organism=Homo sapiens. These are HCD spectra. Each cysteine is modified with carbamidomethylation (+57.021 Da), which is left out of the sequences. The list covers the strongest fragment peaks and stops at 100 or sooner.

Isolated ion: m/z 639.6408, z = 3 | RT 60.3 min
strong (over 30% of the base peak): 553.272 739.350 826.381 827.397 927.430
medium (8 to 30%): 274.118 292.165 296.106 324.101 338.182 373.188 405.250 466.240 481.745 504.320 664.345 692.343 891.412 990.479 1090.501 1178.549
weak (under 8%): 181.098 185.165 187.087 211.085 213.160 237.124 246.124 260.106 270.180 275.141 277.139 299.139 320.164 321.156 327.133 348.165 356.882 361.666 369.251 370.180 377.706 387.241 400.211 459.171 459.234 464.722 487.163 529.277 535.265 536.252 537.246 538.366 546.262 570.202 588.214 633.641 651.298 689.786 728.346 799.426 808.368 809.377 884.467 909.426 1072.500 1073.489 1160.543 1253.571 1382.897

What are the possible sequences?
YKLVCYYTSWSQYR (99%)

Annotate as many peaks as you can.
338.18 [y2]; 466.24 [y3]; 553.27 [y4]; 277.14 [y4++]; 739.35 [y5]; 370.18 [y5++]; 826.38 [y6]; 927.43 [y7]; 1090.50 [y8]; 1253.57 [y9]; 292.17 [b2]; 405.25 [b3]; 504.32 [b4]; 664.35 [b5]; 990.48 [b7]; 546.26 [b8++]; 1178.55 [b9]; 321.16 [y2-NH3]; 535.27 [y4-H2O]; 536.25 [y4-NH3]; 361.67 [y5-NH3++]; 808.37 [y6-H2O]; 909.43 [y7-H2O]; 275.14 [b2-NH3]; 387.24 [b3-H2O]; 1160.54 [b9-H2O]; 633.64 [precursor-H2O+++]; 185.17 [internal LV-CO]; 213.16 [internal LV]; 246.12 [internal SW-CO]; 260.11 [internal VC]; 274.12 [internal SW]; 296.11 [internal CY-CO]; 299.14 [internal YY-CO]; 324.10 [internal CY]; 327.13 [internal YY]; 373.19 [internal LVC]; 487.16 [internal CYY]; 588.21 [internal CYYT]; 809.38 [y6-H2O M+1]

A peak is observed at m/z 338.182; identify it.
At m/z 338.182 the ion is y2, which denotes the last 2 residues (YR), charge 1+.

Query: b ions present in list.
b2, b3, b4, b5, b7, b8 and b9.